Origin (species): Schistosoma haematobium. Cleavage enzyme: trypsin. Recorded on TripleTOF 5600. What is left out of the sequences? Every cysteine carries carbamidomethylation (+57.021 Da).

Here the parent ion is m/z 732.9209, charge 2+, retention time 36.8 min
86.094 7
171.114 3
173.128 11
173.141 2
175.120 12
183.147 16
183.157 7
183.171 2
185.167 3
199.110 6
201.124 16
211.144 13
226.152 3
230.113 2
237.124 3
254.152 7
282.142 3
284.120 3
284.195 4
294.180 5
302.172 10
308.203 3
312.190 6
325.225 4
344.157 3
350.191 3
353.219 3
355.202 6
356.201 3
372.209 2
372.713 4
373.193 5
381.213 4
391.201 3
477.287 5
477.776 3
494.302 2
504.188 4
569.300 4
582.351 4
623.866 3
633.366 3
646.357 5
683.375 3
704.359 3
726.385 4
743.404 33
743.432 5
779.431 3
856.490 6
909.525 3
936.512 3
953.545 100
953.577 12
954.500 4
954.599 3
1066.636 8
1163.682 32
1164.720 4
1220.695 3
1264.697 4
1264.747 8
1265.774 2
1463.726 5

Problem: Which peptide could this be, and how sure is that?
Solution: TVTPIPLPGVVTDR - 0.99

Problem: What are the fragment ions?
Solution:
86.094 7 Imm-L/I
171.114 3 internal-TP-CO
173.128 11 a2+
173.141 2 ?
175.120 12 y1+
183.147 16 ?
183.157 7 ?
183.171 2 ?
185.167 3 ?
199.110 6 internal-TP
201.124 16 b2+
211.144 13 internal-PI
226.152 3 ?
230.113 2 ?
237.124 3 ?
254.152 7 internal-PGV
282.142 3 ?
284.120 3 ?
284.195 4 ?
294.180 5 ?
302.172 10 b3+
308.203 3 ?
312.190 6 internal-TPI
325.225 4 ?
344.157 3 ?
350.191 3 ?
353.219 3 internal-PGVV
355.202 6 ?
356.201 3 ?
372.209 2 y7++
372.713 4 ?
373.193 5 ?
381.213 4 b4-H2O+
391.201 3 y3+
477.287 5 ?
477.776 3 ?
494.302 2 b5-H2O+
504.188 4 ?
569.300 4 ?
582.351 4 y11++
623.866 3 y12-H2O++
633.366 3 ?
646.357 5 y6+
683.375 3 ?
704.359 3 ?
726.385 4 y7-NH3+
743.404 33 y7+
743.432 5 ?
779.431 3 ?
856.490 6 y8+
909.525 3 ?
936.512 3 y9-NH3+
953.545 100 y9+
953.577 12 ?
954.500 4 ?
954.599 3 ?
1066.636 8 y10+
1163.682 32 y11+
1164.720 4 ?
1220.695 3 ?
1264.697 4 ?
1264.747 8 y12+
1265.774 2 ?
1463.726 5 ?

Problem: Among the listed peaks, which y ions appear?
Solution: y1, y3, y6, y7, y8, y9, y10, y11 and y12.

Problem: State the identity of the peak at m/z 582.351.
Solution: Peak m/z 582.351 -> y11++: the last 11 residues (PIPLPGVVTDR), charge 2+.

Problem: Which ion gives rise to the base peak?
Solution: The ion observed at m/z 953.545 is y9+. It represents the last 9 residues (PLPGVVTDR), charge 1+.

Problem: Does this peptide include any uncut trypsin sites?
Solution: No missed cleavages.